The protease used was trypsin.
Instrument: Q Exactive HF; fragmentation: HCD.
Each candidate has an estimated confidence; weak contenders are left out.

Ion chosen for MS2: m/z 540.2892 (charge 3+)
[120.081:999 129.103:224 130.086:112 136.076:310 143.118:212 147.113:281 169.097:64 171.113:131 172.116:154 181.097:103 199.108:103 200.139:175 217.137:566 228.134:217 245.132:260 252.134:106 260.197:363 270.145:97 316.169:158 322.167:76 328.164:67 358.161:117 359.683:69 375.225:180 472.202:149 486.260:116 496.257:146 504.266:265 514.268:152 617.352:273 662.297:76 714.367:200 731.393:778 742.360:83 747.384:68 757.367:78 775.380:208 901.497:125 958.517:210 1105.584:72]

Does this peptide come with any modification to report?
No, none to report.

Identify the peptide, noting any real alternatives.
{"MIAPTFGGINLEDIK": "99%"}

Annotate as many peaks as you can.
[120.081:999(imm. F) 129.103:224(y1-H2O) 130.086:112(y1-NH3) 136.076:310(n/a) 143.118:212(internal-GI-CO) 147.113:281(y1) 169.097:64(internal-AP) 171.113:131(internal-GI) 172.116:154(n/a) 181.097:103(internal-PT-H2O) 199.108:103(internal-PT) 200.139:175(internal-IN-CO) 217.137:566(a2) 228.134:217(internal-IN) 245.132:260(b2) 252.134:106(internal-APT-H2O) 260.197:363(y2) 270.145:97(internal-APT) 316.169:158(b3) 322.167:76(n/a) 328.164:67(n/a) 358.161:117(internal-LED) 359.683:69(n/a) 375.225:180(y3) 472.202:149(internal-NLED) 486.260:116(y4-H2O) 496.257:146(b5-H2O) 504.266:265(y4) 514.268:152(b5) 617.352:273(y5) 662.297:76(n/a) 714.367:200(y6-NH3) 731.393:778(y6) 742.360:83(n/a) 747.384:68(a8) 757.367:78(b8-H2O) 775.380:208(b8) 901.497:125(y8) 958.517:210(y9) 1105.584:72(y10)]

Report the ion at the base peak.
The ion observed at m/z 120.081 is imm. F. It represents the immonium ion of phenylalanine.

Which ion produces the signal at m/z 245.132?
Ion b2 is the peak at m/z 245.132: the first 2 residues (MI), charge 1+.

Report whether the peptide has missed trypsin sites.
It has none.

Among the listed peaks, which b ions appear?
b2, b3, b5 and b8.